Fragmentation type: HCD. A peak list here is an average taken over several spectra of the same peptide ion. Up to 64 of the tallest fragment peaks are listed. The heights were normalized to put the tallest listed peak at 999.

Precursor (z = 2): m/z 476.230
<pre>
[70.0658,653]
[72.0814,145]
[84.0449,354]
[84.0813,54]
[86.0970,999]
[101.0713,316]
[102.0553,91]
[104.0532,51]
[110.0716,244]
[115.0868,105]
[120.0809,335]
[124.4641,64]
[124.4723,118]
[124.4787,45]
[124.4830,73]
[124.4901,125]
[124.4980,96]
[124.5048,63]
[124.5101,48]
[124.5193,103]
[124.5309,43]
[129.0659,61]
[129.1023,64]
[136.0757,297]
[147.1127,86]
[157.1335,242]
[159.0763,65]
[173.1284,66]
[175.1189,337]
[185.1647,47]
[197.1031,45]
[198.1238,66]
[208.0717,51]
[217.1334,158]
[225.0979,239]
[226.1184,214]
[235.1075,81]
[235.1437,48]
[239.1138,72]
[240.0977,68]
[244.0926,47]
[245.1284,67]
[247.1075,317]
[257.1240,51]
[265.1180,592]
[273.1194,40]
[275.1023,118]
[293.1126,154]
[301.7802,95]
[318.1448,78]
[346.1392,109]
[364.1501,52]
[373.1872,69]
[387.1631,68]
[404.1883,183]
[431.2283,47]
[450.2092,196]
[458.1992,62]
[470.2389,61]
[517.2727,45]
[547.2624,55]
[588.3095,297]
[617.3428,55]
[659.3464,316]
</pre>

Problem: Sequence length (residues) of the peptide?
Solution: Residues: 8.

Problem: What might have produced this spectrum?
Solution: EYAIANDR (confidence 0.98)

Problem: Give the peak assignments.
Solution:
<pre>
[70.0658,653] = ?
[72.0814,145] = ?
[84.0449,354] = E-H2O immonium
[84.0813,54] = ?
[86.0970,999] = L/I immonium
[101.0713,316] = ?
[102.0553,91] = a1
[104.0532,51] = ?
[110.0716,244] = ?
[115.0868,105] = ?
[120.0809,335] = ?
[124.4641,64] = ?
[124.4723,118] = ?
[124.4787,45] = ?
[124.4830,73] = ?
[124.4901,125] = ?
[124.4980,96] = ?
[124.5048,63] = ?
[124.5101,48] = ?
[124.5193,103] = ?
[124.5309,43] = ?
[129.0659,61] = ?
[129.1023,64] = ?
[136.0757,297] = Y immonium
[147.1127,86] = ?
[157.1335,242] = ?
[159.0763,65] = ?
[173.1284,66] = ?
[175.1189,337] = y1
[185.1647,47] = ?
[197.1031,45] = ?
[198.1238,66] = ?
[208.0717,51] = ?
[217.1334,158] = ?
[225.0979,239] = ?
[226.1184,214] = ?
[235.1075,81] = ?
[235.1437,48] = ?
[239.1138,72] = ?
[240.0977,68] = ?
[244.0926,47] = ?
[245.1284,67] = ?
[247.1075,317] = ?
[257.1240,51] = ?
[265.1180,592] = a2
[273.1194,40] = y2-NH3
[275.1023,118] = b2-H2O
[293.1126,154] = b2
[301.7802,95] = ?
[318.1448,78] = ?
[346.1392,109] = b3-H2O
[364.1501,52] = b3
[373.1872,69] = ?
[387.1631,68] = y3-NH3
[404.1883,183] = y3
[431.2283,47] = ?
[450.2092,196] = ?
[458.1992,62] = y4-NH3
[470.2389,61] = ?
[517.2727,45] = ?
[547.2624,55] = ?
[588.3095,297] = y5
[617.3428,55] = ?
[659.3464,316] = y6
</pre>

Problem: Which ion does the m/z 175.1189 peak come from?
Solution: Peak at m/z 175.1189, assigned y1: the last residue (R), charge 1+.

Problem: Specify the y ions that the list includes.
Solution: y1, y3, y5 and y6.

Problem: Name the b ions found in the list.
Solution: b2 and b3.